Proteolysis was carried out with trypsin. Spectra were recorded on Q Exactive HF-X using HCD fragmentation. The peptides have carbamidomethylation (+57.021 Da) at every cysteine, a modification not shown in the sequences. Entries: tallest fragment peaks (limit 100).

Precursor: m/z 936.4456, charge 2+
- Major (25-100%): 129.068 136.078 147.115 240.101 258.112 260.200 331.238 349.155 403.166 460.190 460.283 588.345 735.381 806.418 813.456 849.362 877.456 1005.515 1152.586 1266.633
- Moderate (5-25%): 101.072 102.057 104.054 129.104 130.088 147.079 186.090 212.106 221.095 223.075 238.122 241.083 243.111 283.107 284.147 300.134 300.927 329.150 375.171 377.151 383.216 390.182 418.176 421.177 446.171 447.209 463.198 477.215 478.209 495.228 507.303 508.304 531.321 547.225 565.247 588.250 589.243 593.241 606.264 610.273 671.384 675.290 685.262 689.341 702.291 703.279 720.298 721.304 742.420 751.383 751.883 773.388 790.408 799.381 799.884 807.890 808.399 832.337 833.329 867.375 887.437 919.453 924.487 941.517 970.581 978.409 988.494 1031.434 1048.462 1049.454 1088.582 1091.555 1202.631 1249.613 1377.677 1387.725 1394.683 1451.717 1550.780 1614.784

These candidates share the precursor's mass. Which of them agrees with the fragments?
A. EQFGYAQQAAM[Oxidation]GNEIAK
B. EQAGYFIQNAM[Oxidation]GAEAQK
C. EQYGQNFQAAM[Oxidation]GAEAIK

The answer is C.

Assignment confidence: very strong
Ions assigned: Imm-Q (101.072), a1 (102.057), Imm-M (104.054), GA internal (129.068), y1-H2O (129.104), y1-NH3 (130.088), Imm-Y (136.078), y1 (147.115), GQ internal (186.090), YG internal (221.095), b2-H2O (240.101), b2-NH3 (241.083), QN internal (243.111), b2 (258.112), y2 (260.200), GQN internal (300.134), GAEA internal (329.150), y3 (331.238), QYG internal (349.155), QNF internal (390.182), b3-H2O (403.166), b3 (421.177), b4-H2O (460.190), y4 (460.283), YGQN internal (463.198), QYGQ internal (477.215), y5 (531.321), b5-H2O (588.250), y6 (588.345), b5 (606.264), y7-CH4SO (671.384), y13-NH3^2 (689.341), b6-H2O (702.291), b6-NH3 (703.279), b6 (720.298), y7 (735.381), y8-CH4SO (742.420), y15-NH3^2 (799.381), y15-NH3^2 isotope (799.884), y8 (806.418), y15^2 (807.890), y9-CH4SO (813.456), b7-H2O (849.362), b7 (867.375), y9 (877.456), y10-CH4SO (941.517), b8-NH3 (978.409), y10-NH3 (988.494), y10 (1005.515), b9-H2O (1048.462), b9-NH3 (1049.454), y11-CH4SO (1088.582), y11 (1152.586), y12-CH4SO (1202.631), y12-NH3 (1249.613), y12 (1266.633), y13-NH3 (1377.677), y13 (1394.683), y14 (1451.717), y15-CH4SO (1550.780), y15 (1614.784)